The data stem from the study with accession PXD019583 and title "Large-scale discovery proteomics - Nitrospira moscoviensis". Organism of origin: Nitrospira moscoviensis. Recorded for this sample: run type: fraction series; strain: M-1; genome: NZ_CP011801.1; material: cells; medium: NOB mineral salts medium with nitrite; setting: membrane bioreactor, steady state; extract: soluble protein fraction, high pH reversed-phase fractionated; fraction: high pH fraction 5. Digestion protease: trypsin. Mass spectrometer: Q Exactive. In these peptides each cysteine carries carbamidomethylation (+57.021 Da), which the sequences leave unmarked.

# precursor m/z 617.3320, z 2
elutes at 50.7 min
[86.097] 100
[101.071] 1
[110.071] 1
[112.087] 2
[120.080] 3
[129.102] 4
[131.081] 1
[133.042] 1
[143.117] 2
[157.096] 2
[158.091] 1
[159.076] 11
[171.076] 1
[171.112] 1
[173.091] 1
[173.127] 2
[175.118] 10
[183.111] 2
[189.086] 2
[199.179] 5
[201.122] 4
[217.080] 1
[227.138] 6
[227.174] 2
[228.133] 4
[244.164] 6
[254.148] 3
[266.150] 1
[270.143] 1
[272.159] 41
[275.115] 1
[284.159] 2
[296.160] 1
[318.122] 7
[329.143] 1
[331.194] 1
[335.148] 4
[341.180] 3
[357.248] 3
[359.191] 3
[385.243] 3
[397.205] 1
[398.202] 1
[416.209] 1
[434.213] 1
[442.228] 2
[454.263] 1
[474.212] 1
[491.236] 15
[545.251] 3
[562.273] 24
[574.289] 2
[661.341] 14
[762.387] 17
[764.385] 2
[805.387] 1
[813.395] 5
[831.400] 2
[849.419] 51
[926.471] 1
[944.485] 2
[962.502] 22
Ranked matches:
1) TGIISTVAGVCR 0.99
Calculated mass: 1232.6547 Da | Cleavages seen: 10 of 11 | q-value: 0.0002 | Protein: Teneurin NHL domain-containing protein (NITMOv2_3618, A0A0K2GGC8) | Protein's organism: Nitrospira moscoviensis | Measured neutral mass: 1232.649 Da | Residues whose order the peaks leave open: T1-G2
What each peak is: 86.097 [imm. L/I], 112.087 [imm. R-NH3], 129.102 [internal-GV-CO], 131.081 [a2], 133.042 [imm. C(cam)], 143.117 [internal-GI-CO], 157.096 [internal-GV], 158.091 [y1-NH3], 159.076 [b2], 171.076 [internal-ST-H2O], 171.112 [internal-GI], 173.127 [internal-IS-CO], 175.118 [y1], 183.111 [internal-IS-H2O], 189.086 [internal-ST], 199.179 [internal-II-CO], 201.122 [internal-IS], 227.174 [internal-II], 228.133 [internal-VAG], 244.164 [a3], 254.148 [b3-H2O], 272.159 [b3], 318.122 [y2-NH3], 335.148 [y2], 357.248 [a4], 359.191 [internal-STVA], 385.243 [b4], 416.209 [y8-H2O++], 434.213 [y3], 454.263 [b5-H2O], 474.212 [y4-NH3], 491.236 [y4], 545.251 [y5-NH3], 562.273 [y5], 661.341 [y6], 762.387 [y7], 849.419 [y8], 944.485 [y9-H2O], 962.502 [y9]